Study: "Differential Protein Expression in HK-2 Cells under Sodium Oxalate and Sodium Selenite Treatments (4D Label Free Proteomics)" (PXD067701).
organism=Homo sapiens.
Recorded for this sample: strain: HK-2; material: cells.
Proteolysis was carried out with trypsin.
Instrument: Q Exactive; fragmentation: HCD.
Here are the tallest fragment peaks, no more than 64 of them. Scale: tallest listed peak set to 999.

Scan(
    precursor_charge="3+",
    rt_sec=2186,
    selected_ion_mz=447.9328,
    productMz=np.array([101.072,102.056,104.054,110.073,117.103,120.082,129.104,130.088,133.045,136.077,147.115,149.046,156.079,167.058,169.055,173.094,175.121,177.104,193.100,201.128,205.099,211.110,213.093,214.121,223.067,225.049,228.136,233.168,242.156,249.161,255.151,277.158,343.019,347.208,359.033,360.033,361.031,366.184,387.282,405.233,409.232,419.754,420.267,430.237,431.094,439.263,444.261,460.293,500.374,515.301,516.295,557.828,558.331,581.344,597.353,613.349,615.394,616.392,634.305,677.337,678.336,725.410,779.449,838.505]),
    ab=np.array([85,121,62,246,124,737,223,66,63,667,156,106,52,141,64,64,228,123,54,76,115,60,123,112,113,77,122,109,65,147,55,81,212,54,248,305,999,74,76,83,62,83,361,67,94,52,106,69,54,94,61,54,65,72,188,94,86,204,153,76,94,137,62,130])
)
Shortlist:
1. VQLYLQHLTAR | high, 99%
Matched intensity: 25%
Protein's organism: Homo sapiens
Specificity: one end was not made by the enzyme
Annotation: 101.072 -> imm. Q | 110.073 -> imm. H | 136.077 -> imm. Y | 175.121 -> y1 | 211.110 -> b2-NH3 | 228.136 -> b2 | 347.208 -> y3 | 419.754 -> y7^2 | 460.293 -> y4 | 557.828 -> y9^2 | 558.331 -> y9^2 iso1 | 597.353 -> y5 | 613.349 -> y10-NH3^2 | 725.410 -> y6 | 838.505 -> y7